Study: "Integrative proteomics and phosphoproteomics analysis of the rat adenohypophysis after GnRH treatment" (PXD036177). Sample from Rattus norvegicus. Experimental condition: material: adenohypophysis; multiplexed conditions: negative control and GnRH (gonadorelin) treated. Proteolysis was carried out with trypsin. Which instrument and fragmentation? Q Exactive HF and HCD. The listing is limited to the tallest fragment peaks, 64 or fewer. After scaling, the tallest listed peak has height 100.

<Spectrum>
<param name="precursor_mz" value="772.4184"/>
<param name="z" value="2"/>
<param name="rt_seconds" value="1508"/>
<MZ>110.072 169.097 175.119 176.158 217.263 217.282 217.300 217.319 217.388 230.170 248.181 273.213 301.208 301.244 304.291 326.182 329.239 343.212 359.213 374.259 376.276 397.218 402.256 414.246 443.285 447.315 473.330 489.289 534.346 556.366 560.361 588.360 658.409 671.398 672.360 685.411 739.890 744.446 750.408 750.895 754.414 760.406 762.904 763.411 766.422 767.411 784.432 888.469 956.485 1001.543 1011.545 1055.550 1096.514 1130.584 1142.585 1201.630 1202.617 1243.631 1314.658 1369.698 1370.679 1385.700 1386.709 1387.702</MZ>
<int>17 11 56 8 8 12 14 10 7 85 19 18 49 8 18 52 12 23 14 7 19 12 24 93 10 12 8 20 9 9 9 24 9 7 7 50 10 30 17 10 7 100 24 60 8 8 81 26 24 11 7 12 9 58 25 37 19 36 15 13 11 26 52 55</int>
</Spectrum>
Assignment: (tmt)-ATSVGDQLEAPAR 99%
Chemical formula: C62[13C]4H111N18[15N]O23
Mass error: +1.1 ppm
Bond coverage: 10 of 12
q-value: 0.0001
Explained peaks: {"169.097": "AP internal", "175.119": "y(1)", "230.170": "tag ion", "273.213": "a(1)", "301.208": "b(1)", "326.182": "y(3)-NH3", "343.212": "y(3)", "374.259": "a(2)", "397.218": "y(4)-NH3", "402.256": "b(2)", "414.246": "y(4)", "489.289": "b(3)", "560.361": "a(4)", "588.360": "b(4)", "760.406": "b(6)", "763.411": "precursor-H2O++", "766.422": "y(7)-H2O", "767.411": "y(7)-NH3", "784.432": "y(7)", "888.469": "b(7)", "956.485": "y(9)", "1001.543": "b(8)", "1055.550": "y(10)", "1130.584": "b(9)", "1142.585": "y(11)", "1201.630": "b(10)", "1243.631": "y(12)"}